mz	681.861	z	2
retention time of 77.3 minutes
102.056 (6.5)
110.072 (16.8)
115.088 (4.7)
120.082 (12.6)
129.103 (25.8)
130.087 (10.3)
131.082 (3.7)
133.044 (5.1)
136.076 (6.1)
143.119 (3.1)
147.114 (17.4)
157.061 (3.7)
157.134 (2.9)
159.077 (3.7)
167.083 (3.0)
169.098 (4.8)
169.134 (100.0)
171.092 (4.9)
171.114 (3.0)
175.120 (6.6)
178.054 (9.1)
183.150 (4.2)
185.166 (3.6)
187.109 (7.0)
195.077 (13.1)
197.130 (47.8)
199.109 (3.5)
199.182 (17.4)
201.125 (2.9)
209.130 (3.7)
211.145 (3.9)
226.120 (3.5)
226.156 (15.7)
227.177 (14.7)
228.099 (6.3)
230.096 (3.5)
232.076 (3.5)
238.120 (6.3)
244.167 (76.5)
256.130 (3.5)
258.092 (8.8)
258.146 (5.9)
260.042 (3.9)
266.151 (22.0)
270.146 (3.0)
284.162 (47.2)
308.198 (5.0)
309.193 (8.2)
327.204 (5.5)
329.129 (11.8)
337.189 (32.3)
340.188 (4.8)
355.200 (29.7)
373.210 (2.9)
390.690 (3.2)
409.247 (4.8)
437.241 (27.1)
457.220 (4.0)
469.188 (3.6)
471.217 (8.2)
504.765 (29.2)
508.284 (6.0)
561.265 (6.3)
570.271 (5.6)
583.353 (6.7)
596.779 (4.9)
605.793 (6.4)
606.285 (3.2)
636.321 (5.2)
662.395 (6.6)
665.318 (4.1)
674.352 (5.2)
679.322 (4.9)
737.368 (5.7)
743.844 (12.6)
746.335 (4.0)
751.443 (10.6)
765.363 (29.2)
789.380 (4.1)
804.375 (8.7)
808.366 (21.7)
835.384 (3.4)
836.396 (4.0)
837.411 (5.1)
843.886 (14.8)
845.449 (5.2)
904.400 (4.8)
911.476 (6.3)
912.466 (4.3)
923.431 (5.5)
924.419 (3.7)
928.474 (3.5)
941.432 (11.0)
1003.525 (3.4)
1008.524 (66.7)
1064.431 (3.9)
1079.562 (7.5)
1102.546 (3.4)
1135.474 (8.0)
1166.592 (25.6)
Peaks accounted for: {"147.11": "y1", "244.17": "y2", "373.21": "y3", "583.35": "y5", "751.44": "y7", "911.48": "y8", "1008.52": "y9", "504.77": "y9^2", "1079.56": "y10", "1166.59": "y11", "197.13": "b2", "284.16": "b3", "355.20": "b4", "129.10": "y1-H2O", "130.09": "y1-NH3", "226.16": "y2-H2O", "266.15": "b3-H2O", "337.19": "b4-H2O", "169.13": "a2", "327.20": "a4", "131.08": "internal SA-CO", "159.08": "internal SA", "169.10": "internal AP", "183.15": "internal PL-CO", "187.11": "internal VS", "211.15": "internal PL", "230.10": "internal PC[+57.0215]-CO", "232.08": "internal C[+57.0215]A", "238.12": "internal SAP-H2O", "256.13": "internal SAP", "258.09": "internal PC[+57.0215]", "258.15": "internal VSA", "308.20": "internal PPL", "329.13": "internal APC[+57.0215]", "340.19": "internal PLQ[+0.9840]", "437.24": "internal PPLQ[+0.9840]", "636.32": "internal PC[+57.0215]APPL", "133.04": "immonium C(cam)"}
Proposed sequence: PVSAPC[+57.0215]APPLQ[+0.9840]PK
How sure: 99%
Calculated mass: 1361.7013 Da; Backbone bonds with an ion: 9 of 12; Observed mass: 1361.707 Da; Order not fixed by the main ion series: P1-V2, A7-P8, P9-L10

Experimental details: Material from Homo sapiens was analysed. The sample: method: Q Exactive, LC-MS/MS. Frag. method: HCD.